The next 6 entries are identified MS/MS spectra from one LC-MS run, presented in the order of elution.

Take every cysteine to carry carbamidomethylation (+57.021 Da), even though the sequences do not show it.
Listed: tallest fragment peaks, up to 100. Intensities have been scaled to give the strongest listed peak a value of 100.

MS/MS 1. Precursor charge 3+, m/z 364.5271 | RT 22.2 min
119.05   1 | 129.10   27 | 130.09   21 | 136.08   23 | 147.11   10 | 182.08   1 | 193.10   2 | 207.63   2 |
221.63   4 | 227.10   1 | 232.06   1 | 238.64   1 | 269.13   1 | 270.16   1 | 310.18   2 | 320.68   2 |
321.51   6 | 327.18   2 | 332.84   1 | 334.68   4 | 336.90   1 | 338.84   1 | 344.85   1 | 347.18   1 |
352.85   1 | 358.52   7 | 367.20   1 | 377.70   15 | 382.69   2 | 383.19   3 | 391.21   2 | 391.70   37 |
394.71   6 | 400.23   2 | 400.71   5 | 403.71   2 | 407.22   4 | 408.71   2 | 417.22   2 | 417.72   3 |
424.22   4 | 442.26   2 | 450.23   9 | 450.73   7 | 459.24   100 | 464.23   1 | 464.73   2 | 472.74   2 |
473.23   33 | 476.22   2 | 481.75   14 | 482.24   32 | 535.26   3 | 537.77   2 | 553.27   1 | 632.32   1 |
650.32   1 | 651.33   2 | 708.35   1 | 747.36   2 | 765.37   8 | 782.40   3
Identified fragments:
y1-H2O+: 129.10
y1-NH3+: 130.09
Y immonium: 136.08
y1+: 147.11
b3++: 221.63
internal PE: 227.10
b2-NH3+: 269.13
b4++: 270.16
y2+: 310.18
y8+++: 321.51
b5++: 334.68
p-H2O+++: 358.52
y3+: 367.20
b7-H2O++: 382.69
b7-NH3++: 383.19
b7++: 391.70
y7++: 403.71
y4+: 424.22
b3+: 442.26
b8-H2O++: 464.23
b8-NH3++: 464.73
b8++: 473.23
y5-H2O+: 535.26
y5+: 553.27
y6+: 650.32
b5-NH3+: 651.33
b6-NH3+: 708.35
b7-NH3+: 765.37
b7+: 782.40
Candidate peptides:
#1 ERRPEGGYK (prob. 99%)
Chemical formula: C46H74N16O15 | Precursor mass error: +6.9 ppm | Protein match: Cadherin-related family member 5 (CDHR5, Q9HBB8) | Neutral mass: 1090.559 Da | Residues whose order the peaks leave open: none

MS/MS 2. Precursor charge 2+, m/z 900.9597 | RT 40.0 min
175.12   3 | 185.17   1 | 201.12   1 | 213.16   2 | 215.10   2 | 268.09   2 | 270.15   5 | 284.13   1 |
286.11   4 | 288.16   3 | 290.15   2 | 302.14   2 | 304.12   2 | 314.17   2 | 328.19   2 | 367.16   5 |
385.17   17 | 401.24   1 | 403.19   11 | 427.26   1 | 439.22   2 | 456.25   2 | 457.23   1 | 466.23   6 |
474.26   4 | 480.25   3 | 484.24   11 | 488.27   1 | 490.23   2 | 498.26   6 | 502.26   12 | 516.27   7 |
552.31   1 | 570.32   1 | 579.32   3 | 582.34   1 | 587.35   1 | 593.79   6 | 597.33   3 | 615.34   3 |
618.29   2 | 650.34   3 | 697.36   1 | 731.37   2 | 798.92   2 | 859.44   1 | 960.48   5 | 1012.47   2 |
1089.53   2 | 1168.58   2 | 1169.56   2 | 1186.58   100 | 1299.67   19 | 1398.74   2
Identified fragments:
y1+: 175.12
internal VI-CO: 185.17
internal TV: 201.12
internal VI: 213.16
b2+: 215.10
internal STV-H2O: 270.15
b3-H2O+: 284.13
internal N(+0.98)ST-H2O: 286.11
internal STV: 288.16
y2+: 290.15
b3+: 302.14
internal N(+0.98)ST: 304.12
b4-H2O+: 385.17
internal STVI: 401.24
b4+: 403.19
a5+: 474.26
b5-H2O+: 484.24
y4+: 490.23
b5+: 502.26
a6+: 587.35
y10++: 593.79
b6-H2O+: 597.33
b6+: 615.34
y5+: 618.29
y11++: 650.34
internal PETQLQ: 697.36
y6+: 731.37
y7+: 859.44
y8+: 960.48
y9+: 1089.53
y10-H2O+: 1168.58
y10-NH3+: 1169.56
y10+: 1186.58
y11+: 1299.67
y12+: 1398.74
Candidate peptides:
#1 VN(+0.98)STVIPETQLQAEDR (prob. 99%)
Chemical formula: C75H125N21O30 | Precursor mass error: +8.2 ppm | Protein match: Cadherin-related family member 5 (CDHR5, Q9HBB8) | Neutral mass: 1799.905 Da | Residues whose order the peaks leave open: V1-N2, A13-E14

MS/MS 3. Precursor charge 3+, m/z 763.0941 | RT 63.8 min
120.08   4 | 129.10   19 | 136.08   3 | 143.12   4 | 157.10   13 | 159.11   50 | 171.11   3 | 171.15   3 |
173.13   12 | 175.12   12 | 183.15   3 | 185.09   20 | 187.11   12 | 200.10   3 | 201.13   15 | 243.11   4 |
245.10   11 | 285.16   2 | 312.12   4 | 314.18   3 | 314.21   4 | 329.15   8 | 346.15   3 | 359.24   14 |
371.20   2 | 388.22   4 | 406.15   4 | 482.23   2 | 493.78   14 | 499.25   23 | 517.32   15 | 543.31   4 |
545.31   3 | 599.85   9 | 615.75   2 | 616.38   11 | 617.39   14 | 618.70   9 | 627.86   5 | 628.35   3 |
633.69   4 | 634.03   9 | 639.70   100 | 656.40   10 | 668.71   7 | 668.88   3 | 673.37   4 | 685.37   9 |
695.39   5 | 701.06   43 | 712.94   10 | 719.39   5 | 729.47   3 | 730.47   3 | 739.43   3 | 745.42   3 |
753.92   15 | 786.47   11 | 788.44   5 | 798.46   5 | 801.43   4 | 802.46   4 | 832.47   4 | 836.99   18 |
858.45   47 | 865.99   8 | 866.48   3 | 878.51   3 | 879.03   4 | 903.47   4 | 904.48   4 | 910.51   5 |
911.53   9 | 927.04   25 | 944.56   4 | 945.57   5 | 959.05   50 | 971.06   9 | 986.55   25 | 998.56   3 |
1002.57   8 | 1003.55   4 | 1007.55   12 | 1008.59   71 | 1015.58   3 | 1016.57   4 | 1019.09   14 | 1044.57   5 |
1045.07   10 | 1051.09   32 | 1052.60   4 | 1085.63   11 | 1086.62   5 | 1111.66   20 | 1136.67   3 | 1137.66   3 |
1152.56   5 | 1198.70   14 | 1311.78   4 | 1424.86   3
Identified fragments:
F immonium: 120.08
a2+: 159.11
y1+: 175.12
b2+: 187.11
internal PM(+15.99)T: 346.15
y3+: 359.24
b4+: 371.20
y9++: 493.78
y10++: 543.31
y5+: 545.31
y11++: 599.85
y12++: 656.40
y18+++: 668.71
y6+: 673.37
y19+++: 701.06
y13++: 712.94
y14++: 786.47
y7+: 801.43
y15++: 836.99
y8+: 858.45
y16-CH4SO++: 878.51
y16++: 910.51
y17-CH4SO++: 927.04
y17++: 959.05
y9+: 986.55
y18++: 1002.57
y19-CH4SO++: 1019.09
y19++: 1051.09
y10+: 1085.63
y11+: 1198.70
y12+: 1311.78
y13+: 1424.86
Candidate peptides:
#1 SVPSPM(+15.99)TFLLLVKGQQADLAR (prob. 99%)
Chemical formula: C102H171N27O30S | Precursor mass error: +8.7 ppm | Protein match: Cadherin-related family member 5 (CDHR5, Q9HBB8) | Neutral mass: 2286.260 Da | Residues whose order the peaks leave open: S1-V2, A17-D18, L19-A20

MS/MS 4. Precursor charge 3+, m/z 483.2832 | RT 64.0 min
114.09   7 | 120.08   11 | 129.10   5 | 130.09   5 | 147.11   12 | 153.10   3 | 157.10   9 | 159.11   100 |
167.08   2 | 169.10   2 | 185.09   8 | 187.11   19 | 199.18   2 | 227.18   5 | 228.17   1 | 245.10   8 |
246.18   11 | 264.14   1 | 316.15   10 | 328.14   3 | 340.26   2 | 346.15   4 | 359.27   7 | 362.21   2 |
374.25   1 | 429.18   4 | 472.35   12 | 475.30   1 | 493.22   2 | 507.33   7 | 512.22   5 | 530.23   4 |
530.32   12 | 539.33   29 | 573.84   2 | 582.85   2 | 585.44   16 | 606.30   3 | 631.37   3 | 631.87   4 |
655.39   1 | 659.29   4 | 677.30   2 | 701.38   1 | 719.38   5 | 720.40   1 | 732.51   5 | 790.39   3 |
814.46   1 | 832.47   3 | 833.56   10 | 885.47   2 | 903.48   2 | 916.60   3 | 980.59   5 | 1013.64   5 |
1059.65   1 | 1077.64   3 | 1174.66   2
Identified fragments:
F immonium: 120.08
y1-H2O+: 129.10
y1-NH3+: 130.09
y1+: 147.11
internal PS-CO: 157.10
a2+: 159.11
internal PS-H2O: 167.08
b2-H2O+: 169.10
internal PS: 185.09
b2+: 187.11
internal LL-CO: 199.18
internal LL: 227.18
y2-H2O+: 228.17
internal PM(+15.99): 245.10
y2+: 246.18
internal PM(+15.99)T-H2O: 328.14
internal LLL: 340.26
internal PM(+15.99)T: 346.15
y3+: 359.27
internal TFL: 362.21
internal FLL: 374.25
internal PSPM(+15.99): 429.18
y4+: 472.35
internal TFLL: 475.30
internal PM(+15.99)TF: 493.22
y9-CH4SO++: 507.33
internal PSPM(+15.99)T: 530.23
y9-H2O++: 530.32
y9++: 539.33
y10-H2O++: 573.84
y10++: 582.85
y5+: 585.44
internal PM(+15.99)TFL: 606.30
y11++: 631.37
y11++ isotope: 631.87
internal PSPM(+15.99)TF: 677.30
internal PM(+15.99)TFLL: 719.38
y6+: 732.51
y7+: 833.56
y8-CH4SO+: 916.60
y8+: 980.59
y9-CH4SO+: 1013.64
y9+: 1077.64
Candidate peptides:
#1 SVPSPM(+15.99)TFLLLVK (prob. 99%)
Chemical formula: C68H114N14O18S | Precursor mass error: +8.4 ppm | Protein match: Cadherin-related family member 5 (CDHR5, Q9HBB8) | Neutral mass: 1446.828 Da | Residues whose order the peaks leave open: S1-V2

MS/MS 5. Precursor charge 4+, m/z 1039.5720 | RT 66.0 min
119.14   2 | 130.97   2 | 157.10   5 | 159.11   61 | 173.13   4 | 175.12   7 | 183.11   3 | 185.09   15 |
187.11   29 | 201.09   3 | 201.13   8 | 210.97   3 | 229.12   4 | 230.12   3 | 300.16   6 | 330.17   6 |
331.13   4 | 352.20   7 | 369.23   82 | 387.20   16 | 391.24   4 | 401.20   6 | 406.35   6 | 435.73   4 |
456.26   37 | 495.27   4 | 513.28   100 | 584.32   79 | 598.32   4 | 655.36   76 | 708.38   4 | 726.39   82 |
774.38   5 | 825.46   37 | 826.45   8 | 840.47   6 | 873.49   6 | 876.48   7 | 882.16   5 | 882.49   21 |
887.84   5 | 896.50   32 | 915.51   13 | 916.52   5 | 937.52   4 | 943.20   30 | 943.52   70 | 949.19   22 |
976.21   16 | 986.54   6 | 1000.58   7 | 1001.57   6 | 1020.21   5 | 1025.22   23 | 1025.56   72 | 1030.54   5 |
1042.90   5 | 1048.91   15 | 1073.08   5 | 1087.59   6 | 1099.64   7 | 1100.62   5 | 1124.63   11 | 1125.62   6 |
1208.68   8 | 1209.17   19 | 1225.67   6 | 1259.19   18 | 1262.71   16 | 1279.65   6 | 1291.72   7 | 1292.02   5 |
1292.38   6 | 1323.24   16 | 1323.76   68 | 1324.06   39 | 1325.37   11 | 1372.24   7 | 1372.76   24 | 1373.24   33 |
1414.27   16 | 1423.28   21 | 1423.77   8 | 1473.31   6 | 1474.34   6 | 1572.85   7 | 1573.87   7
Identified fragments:
internal PS-CO: 157.10
a2+: 159.11
internal VT-CO: 173.13
y1+: 175.12
internal VT-H2O: 183.11
internal PS: 185.09
b2+: 187.11
internal EA: 201.09
internal VT: 201.13
internal DL: 229.12
internal ADL: 300.16
internal TVE: 330.17
y3-NH3+: 352.20
y3+: 369.23
internal TVEA: 401.20
y4+: 456.26
y5-H2O+: 495.27
y5+: 513.28
y6+: 584.32
y7+: 655.36
y8-H2O+: 708.38
y8+: 726.39
y9+: 825.46
y10+: 896.50
y13+: 1225.67
Candidate peptides:
#1 SVPSPMTFLLLVKGQQADLARYSVTQVTVEAVAAAGSPPR (prob. 90%)
Chemical formula: C185H304N50O56S | Precursor mass error: +9.4 ppm | Protein match: Cadherin-related family member 5 (CDHR5, Q9HBB8) | Neutral mass: 4154.259 Da | Residues whose order the peaks leave open: S1-V2, P3-V27, T28-E30

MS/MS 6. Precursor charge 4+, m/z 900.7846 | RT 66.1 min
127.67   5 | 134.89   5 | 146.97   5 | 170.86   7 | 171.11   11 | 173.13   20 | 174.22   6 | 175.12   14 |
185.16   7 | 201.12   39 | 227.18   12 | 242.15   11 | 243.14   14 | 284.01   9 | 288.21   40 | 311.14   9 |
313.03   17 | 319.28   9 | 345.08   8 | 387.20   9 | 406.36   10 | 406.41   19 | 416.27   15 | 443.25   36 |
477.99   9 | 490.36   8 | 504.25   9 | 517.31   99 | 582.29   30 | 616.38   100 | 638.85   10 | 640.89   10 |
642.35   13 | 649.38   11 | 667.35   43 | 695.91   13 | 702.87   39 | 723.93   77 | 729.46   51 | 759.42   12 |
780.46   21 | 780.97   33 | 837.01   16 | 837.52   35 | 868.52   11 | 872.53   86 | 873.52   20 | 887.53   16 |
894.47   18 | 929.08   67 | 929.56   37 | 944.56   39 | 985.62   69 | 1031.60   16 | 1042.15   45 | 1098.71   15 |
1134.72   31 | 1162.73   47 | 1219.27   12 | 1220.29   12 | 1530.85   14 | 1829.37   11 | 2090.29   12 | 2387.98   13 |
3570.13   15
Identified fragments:
y1+: 175.12
internal ALG: 242.15
y13++: 723.93
y14++: 780.46
y14++ isotope: 780.97
y15++: 837.01
y16++: 872.53
y7+: 894.47
y17++: 929.08
y18++: 985.62
y19++: 1042.15
y20++: 1098.71
y22++: 1162.73
y23++: 1219.27
b22-CH4SO+: 2090.29
Candidate peptides:
#1 FSVVDM(+15.99)AALGGVLGALLLLALLGLAVLVHKHYGPR (prob. 90%)
Chemical formula: C169H279N43O41S | Precursor mass error: +8.4 ppm | Protein match: Cadherin-related family member 5 (CDHR5, Q9HBB8) | Neutral mass: 3599.109 Da | Residues whose order the peaks leave open: F1-V12, G14-A15, G23-V28, H29-P34

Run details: Origin (species): Homo sapiens. Proteins were proteolysed with trypsin. Peptides were fragmented with HCD.